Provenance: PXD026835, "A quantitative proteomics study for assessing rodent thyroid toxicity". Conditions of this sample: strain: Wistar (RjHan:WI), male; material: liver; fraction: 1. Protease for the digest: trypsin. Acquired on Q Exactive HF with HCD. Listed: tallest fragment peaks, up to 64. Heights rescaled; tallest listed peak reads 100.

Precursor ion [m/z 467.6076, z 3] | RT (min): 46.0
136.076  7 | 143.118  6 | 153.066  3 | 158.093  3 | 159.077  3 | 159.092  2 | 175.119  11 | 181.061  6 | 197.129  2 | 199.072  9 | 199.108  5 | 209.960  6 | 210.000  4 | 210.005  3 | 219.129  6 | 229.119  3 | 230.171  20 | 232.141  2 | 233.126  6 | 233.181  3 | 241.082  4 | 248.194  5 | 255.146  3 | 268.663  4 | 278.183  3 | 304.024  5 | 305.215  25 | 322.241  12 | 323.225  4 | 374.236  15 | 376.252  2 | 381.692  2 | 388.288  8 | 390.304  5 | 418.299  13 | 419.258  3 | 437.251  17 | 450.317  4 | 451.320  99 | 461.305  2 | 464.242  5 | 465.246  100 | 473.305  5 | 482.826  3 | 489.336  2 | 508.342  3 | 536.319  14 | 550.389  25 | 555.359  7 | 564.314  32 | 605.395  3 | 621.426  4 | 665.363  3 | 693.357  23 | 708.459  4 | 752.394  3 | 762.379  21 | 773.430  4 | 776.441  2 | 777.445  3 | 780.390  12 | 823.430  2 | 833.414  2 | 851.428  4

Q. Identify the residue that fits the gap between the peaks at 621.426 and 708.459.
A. That is a gap of 87.033, so it matches serine (S) (residue mass 87.032).

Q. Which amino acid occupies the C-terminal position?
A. K (lysine).

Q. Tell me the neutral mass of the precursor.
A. The neutral mass is 1399.801 Da, from (m/z − 1.00728) × 3.

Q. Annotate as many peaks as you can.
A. 465.246 -> b1, 451.320 -> y1, 564.314 -> b2, 305.215 -> tag ion, 550.389 -> y2, 693.357 -> b3, 762.379 -> b4-H2O, 437.251 -> a1, 536.319 -> a2, 780.390 -> b4, 708.459 -> y4, 621.426 -> y3, 851.428 -> b5, 665.363 -> a3, 419.258 -> y5^2, 159.077 -> internal SA, 752.394 -> a4, 229.119 -> internal VE, 833.414 -> b5-H2O, 823.430 -> a5

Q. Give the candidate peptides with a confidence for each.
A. (tmtpro)-C(cam)VESAVK(tmtpro)
Confidence in the match: 0.99

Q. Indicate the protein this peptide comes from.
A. Glutathione S-transferase alpha-3 (Gsta3, P04904), residues 212 to 218.

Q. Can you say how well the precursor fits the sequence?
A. The calculated m/z comes out at 467.6070, for an error of +1.4 ppm.

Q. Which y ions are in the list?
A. y1, y2, y3, y4 and y5.

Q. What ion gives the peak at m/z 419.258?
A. At m/z 419.258 the ion is y5^2, which denotes the last 5 residues (ESAVK), charge 2+.